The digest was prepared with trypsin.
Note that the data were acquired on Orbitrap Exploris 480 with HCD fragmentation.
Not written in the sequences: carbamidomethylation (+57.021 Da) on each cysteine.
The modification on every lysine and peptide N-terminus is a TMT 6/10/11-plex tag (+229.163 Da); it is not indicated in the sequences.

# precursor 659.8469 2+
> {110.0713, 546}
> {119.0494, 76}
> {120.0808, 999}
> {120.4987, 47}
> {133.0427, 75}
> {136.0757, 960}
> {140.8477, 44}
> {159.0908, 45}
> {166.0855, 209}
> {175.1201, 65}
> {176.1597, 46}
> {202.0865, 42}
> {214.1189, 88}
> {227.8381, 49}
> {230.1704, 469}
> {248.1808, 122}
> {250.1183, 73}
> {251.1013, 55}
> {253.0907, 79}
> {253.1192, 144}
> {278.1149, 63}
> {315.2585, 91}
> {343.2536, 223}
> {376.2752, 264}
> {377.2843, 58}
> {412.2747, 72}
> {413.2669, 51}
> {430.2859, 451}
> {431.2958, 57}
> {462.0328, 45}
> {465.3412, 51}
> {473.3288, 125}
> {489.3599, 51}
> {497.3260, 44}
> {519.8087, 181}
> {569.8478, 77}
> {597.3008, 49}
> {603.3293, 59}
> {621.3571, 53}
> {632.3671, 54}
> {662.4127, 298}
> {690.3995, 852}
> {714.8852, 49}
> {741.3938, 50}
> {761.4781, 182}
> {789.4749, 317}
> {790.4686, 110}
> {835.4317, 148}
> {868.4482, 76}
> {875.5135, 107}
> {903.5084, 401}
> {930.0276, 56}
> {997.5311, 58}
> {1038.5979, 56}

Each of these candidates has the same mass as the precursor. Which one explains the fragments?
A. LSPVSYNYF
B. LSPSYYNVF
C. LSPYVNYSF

The answer is LSPYVNYSF, option C. Matching the b and y ions to the spectrum gives 3 for A, 3 for B and 7 for C.

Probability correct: 99%
Marked peaks: imm F 120.0808, imm Y 136.0757, b(4) 690.3995, cleaved tag 230.1704, b(2) 430.2859, b(6) 903.5084, b(5) 789.4749, b(1) 343.2536, y(1) 166.0855, a(5) 761.4781, y(2) 253.1192, a(6) 875.5135, a(1) 315.2585, internal VN 214.1189, internal NY-28 250.1183, b(2)-18 412.2747, internal NY 278.1149, internal YS 251.1013